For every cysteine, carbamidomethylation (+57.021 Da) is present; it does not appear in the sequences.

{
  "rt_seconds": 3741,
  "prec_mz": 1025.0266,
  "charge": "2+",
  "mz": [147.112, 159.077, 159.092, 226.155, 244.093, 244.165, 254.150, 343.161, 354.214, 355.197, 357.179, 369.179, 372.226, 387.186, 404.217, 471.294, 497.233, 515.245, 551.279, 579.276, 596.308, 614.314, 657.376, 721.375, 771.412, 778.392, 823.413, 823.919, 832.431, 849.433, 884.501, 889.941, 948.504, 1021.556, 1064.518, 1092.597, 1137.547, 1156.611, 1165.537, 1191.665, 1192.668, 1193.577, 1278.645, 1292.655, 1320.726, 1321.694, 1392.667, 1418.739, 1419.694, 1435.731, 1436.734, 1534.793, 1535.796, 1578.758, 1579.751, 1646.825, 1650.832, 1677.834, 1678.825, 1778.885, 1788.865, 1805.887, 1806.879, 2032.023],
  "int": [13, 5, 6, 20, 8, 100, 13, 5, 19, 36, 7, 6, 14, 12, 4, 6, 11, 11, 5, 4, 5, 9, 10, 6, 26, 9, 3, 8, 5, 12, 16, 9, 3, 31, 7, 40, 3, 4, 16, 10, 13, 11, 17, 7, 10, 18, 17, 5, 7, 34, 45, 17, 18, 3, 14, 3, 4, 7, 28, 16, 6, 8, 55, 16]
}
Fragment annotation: y2 244.17, y12 13C 1436.73, y9 1092.60, y3-NH3 355.20, y12 1435.73, y8 1021.56, y6 771.41, y2-H2O 226.16, y3-H2O 354.21, y13 13C 1535.80, b12 1278.65, b13 1392.67, y13 1534.79, b11 1165.54, y7 884.50, y3 372.23, y1 147.11, y10 13C 1192.67, b3-H2O 254.15, b4 387.19, b5-H2O 497.23, b5 515.25, y5 657.38, y10 1191.67, y11 1320.73, b6 614.31, b16 1805.89, internal-DQ 244.09, b15 1677.83, internal-IDQ 357.18, b4-H2O 369.18, imm W 159.09, b16-NH3 1788.87, y4 471.29, internal-DQV 343.16, b2 159.08, b6-H2O 596.31, b14 1578.76, y14-NH3 2+ 823.41
Candidate sequences:
  GTIDQVDEVAHINWVQPK [almost certain]
PTMs: none; Calculated monoisotopic mass: 2048.0327 Da; Share of listed intensity explained: 71%; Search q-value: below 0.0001; From protein: PCI domain-containing protein (SMACR_03510, A0A8S8ZHX5); Position in protein: 327-344; Order not shown by the fragments: G1-T2, I3-D4

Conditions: The sample is from Sordaria macrospora. Experimental condition: strain: R19027 (wild type); genotype: wild type; genome: PRJNA391581; material: mycelium; time: 7 days; medium: BMM liquid medium; method: trypsin digestion, pH 8. enzyme=trypsin.